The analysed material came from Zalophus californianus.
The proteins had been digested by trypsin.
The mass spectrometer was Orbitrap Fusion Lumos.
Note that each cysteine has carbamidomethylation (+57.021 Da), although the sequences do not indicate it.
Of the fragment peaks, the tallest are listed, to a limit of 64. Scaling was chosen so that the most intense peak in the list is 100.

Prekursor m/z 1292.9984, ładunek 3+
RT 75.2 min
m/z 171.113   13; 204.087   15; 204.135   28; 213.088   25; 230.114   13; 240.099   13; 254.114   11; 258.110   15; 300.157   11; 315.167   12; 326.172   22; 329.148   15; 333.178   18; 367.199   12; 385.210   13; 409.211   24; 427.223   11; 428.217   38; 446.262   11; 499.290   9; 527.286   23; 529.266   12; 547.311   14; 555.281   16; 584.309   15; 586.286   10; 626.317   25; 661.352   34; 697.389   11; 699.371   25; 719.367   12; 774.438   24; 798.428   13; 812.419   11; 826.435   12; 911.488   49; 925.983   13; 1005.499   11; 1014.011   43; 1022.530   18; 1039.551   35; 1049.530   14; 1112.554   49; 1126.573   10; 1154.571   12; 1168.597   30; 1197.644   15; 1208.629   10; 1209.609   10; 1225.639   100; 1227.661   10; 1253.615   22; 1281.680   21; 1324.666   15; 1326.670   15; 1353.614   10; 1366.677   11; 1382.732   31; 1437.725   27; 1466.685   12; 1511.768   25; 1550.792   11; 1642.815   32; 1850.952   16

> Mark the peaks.
171.11 is b2 | 204.14 is y2 | 213.09 is int PD | 230.11 is int TQ | 240.10 is int EQ-18 | 258.11 is int EQ | 300.16 is b3 | 315.17 is y3-18 | 326.17 is int DIP | 329.15 is int AEQ | 333.18 is y3 | 385.21 is int VGID | 427.22 is int PDLT | 428.22 is b4 | 446.26 is y4 | 499.29 is a5 | 527.29 is b5 | 547.31 is y5 | 555.28 is int PDLTQ | 584.31 is b6 | 626.32 is int PDLTQA | 661.35 is y6 | 697.39 is b7 | 719.37 is b14^2+ | 774.44 is y7 | 812.42 is b8 | 826.44 is b16^2+ | 911.49 is y8 | 925.98 is b18^2+ | 1005.50 is y18-17^2+ | 1014.01 is y18^2+ | 1022.53 is y9-17 | 1039.55 is y9 | 1049.53 is y19^2+ | 1112.55 is b11 | 1168.60 is y10 | 1197.64 is a12 | 1208.63 is b12-17 | 1225.64 is b12 | 1281.68 is y11 | 1326.67 is y24^2+ | 1382.73 is y12 | 1437.73 is b14 | 1511.77 is y13 | 1550.79 is b15 | 1642.82 is y14 | 1850.95 is b18

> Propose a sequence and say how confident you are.
VAEQVGIDKGDIPDLTQAPSSLMETLEQHLNTLEGK
Reliability: very strong, 99%

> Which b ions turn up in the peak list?
b2, b3, b4, b5, b6, b7, b8, b11, b12, b14, b15, b16 and b18.